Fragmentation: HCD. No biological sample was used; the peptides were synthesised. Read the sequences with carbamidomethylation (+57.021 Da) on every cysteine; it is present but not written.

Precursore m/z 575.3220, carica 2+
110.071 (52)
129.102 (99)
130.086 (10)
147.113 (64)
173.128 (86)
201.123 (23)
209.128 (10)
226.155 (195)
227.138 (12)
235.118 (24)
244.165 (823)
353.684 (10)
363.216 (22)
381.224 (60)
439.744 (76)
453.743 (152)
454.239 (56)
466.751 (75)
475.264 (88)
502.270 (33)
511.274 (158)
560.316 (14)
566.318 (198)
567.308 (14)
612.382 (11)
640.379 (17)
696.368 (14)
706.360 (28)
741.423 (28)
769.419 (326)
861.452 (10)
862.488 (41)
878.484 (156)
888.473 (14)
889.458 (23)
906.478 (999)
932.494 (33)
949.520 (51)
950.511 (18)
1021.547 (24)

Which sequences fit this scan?
SLPRSVEHPK (near certain)

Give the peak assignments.
147.11: y_1 | 244.17: y_2 | 381.22: y_3 | 696.37: y_6 | 949.52: y_8 | 475.26: y_8^2 | 201.12: b_2 | 640.38: b_6 | 769.42: b_7 | 906.48: b_8 | 453.74: b_8^2 | 502.27: b_9^2 | 129.10: y_1-H2O | 130.09: y_1-NH3 | 226.16: y_2-H2O | 227.14: y_2-NH3 | 363.22: y_3-H2O | 932.49: y_8-NH3 | 466.75: y_8-NH3^2 | 888.47: b_8-H2O | 889.46: b_8-NH3 | 173.13: a_2 | 612.38: a_6 | 741.42: a_7 | 878.48: a_8 | 566.32: precursor-H2O^2 | 235.12: internal-HP | 706.36: internal-PRSVEH | 110.07: imm(H)